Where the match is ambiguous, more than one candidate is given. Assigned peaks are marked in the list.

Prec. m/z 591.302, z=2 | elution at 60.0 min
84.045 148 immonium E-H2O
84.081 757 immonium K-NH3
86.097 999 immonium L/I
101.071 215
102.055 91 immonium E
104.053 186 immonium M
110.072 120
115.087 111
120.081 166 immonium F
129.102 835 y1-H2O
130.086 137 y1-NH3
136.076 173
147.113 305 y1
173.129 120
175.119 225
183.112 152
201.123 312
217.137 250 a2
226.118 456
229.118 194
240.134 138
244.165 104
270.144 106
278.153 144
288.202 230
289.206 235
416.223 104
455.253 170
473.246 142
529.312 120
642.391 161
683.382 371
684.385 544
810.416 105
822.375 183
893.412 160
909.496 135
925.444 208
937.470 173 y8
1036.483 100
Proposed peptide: MIGEFVSDRK
ID confidence: possible
Other candidates: none

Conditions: Species listed for the study: Homo sapiens and Mus musculus. Protease used: trypsin. Measurements were performed with Q Exactive as the instrument.